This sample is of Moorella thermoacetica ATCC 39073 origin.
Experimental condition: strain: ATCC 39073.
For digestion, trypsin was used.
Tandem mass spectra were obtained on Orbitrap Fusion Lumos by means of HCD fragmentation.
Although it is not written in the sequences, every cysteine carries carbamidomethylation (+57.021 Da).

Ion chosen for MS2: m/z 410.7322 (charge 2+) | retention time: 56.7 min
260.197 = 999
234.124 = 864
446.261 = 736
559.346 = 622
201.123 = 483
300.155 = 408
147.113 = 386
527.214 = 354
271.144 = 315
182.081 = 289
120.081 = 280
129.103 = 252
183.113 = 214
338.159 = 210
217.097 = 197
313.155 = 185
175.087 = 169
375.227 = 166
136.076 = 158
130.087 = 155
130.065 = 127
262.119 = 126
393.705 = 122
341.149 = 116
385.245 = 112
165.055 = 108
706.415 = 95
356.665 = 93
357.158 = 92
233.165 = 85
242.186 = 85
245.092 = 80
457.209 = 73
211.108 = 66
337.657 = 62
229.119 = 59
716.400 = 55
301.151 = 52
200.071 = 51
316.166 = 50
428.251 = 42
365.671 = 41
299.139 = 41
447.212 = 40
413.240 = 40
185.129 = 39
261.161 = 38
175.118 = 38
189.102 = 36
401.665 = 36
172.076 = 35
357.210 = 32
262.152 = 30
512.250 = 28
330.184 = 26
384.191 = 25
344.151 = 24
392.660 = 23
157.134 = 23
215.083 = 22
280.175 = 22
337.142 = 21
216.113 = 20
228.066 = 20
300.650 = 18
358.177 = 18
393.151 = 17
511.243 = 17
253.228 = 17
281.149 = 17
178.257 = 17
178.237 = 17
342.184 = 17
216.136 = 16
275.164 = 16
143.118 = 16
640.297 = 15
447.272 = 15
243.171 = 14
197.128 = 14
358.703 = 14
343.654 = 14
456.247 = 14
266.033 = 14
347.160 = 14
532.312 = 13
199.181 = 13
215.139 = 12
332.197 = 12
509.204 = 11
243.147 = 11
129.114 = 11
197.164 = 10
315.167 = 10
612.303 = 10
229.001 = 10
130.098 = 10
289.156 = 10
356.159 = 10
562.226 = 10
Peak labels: F immonium at 120.081; y1-H2O at 129.103; y1-NH3 at 130.087; y1 at 147.113; internal LA-CO at 157.134; internal LA at 185.129; internal DI-CO at 201.123; internal DI at 229.119; internal FL-CO at 233.165; a2 at 234.124; y2-H2O at 242.186; y2-NH3 at 243.171; b2-NH3 at 245.092; y2 at 260.197; internal FL at 261.161; b2 at 262.119; y5++ at 280.175; internal LAD at 300.155; internal FLA at 332.197; y3-H2O at 357.210; b3-NH3 at 358.177; y3 at 375.227; internal LADI at 413.240; y4-H2O at 428.251; y4 at 446.261; y5 at 559.346; y6 at 706.415
Peptide call: NFLADIK [99%]
Mass error: +1.0 ppm
Share of listed intensity explained: 59%
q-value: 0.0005
From protein: AMP-dependent synthetase and ligase (Moth_0503, Q2RL56)
Position in protein: 175-181
Precursor neutral mass: 819.450 Da
Residues the ladder does not order: none